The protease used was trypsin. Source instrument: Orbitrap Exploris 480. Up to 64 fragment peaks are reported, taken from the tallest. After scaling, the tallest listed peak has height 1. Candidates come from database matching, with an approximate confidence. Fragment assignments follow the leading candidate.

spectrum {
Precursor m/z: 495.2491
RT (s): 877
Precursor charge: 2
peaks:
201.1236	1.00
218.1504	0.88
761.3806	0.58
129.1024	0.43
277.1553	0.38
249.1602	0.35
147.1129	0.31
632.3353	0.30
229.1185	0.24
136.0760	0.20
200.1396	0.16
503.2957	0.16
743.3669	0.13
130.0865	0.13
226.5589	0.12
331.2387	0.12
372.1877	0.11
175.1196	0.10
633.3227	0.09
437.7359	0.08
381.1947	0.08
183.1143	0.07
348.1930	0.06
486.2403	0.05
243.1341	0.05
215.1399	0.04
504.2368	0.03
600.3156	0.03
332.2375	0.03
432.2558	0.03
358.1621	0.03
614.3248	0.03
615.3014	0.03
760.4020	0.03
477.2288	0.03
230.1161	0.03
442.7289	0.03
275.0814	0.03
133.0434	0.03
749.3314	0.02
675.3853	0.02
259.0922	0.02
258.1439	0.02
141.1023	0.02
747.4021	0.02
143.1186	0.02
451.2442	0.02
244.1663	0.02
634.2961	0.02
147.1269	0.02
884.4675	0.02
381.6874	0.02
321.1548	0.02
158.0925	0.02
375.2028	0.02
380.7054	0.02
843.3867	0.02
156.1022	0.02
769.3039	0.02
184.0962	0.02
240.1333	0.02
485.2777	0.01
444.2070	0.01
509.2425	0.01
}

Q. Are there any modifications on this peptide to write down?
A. No, none.

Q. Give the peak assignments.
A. y1 (147.1129), y3 (432.2558), y4 (503.2957), y5 (632.3353), y6 (761.3806), y6++ (381.1947), y7++ (437.7359), b2 (229.1185), b3 (358.1621), b7 (843.3867), y1-H2O (129.1024), y1-NH3 (130.0865), y2-H2O (258.1439), y5-H2O (614.3248), y6-H2O (743.3669), y6-H2O++ (372.1877), a2 (201.1236), p-H2O++ (486.2403), LE-CO internal (215.1399), LE internal (243.1341), EE internal (259.0922)

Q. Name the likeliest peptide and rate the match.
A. DLEEAREK - 0.99

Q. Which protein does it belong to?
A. Family 31 glycosyl hydrolase, alpha-glucosidase (Ferpe_1831, H9UED9), residues 336 to 343.